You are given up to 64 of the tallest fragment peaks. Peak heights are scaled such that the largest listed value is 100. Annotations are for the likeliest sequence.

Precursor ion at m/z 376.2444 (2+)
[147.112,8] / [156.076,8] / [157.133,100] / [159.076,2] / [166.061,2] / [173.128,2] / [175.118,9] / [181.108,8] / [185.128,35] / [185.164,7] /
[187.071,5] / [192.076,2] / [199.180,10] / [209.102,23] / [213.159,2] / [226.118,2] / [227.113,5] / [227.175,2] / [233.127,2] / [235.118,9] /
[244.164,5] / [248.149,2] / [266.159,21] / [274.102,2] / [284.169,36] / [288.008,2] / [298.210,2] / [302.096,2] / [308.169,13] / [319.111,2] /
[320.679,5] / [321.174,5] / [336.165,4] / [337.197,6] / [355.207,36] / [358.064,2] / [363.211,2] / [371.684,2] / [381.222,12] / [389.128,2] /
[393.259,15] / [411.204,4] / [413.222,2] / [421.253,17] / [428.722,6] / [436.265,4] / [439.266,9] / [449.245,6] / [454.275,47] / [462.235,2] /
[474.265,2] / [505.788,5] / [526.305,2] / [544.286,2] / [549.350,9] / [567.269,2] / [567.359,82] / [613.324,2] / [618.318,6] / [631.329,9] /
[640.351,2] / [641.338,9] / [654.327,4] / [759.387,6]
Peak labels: 147.112 is y1 | 284.169 is y2 | 355.207 is y3 | 454.275 is y4 | 567.359 is y5 | 185.128 is b2 | 298.210 is b3 | 266.159 is y2-H2O | 337.197 is y3-H2O | 436.265 is y4-H2O | 157.133 is a2 | 181.108 is AH-CO internal | 185.164 is IV-CO internal | 199.180 is II-CO internal | 209.102 is AH internal | 213.159 is IV internal | 227.175 is II internal | 308.169 is VAH internal | 421.253 is IVAH internal
Putative IDs: {"AIIVAHK": "very strong"}
Modifications: none
Precursor mass error: -1.3 ppm
Share of listed intensity explained: 70%
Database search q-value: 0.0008
Taxon: Rattus norvegicus
Observed mass: 750.474 Da
Residues whose order the peaks leave open: A1-I2

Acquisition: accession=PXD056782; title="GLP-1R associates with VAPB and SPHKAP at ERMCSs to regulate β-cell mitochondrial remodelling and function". The sample was sourced from Rattus norvegicus. Recorded for this sample: material: beta cell line (insulinoma cells); extract: anti-FLAG co-immunoprecipitate, on-bead tryptic digest. Digestion enzyme: trypsin. The peptide ions were fragmented by HCD; the mass spectrometer was Q Exactive.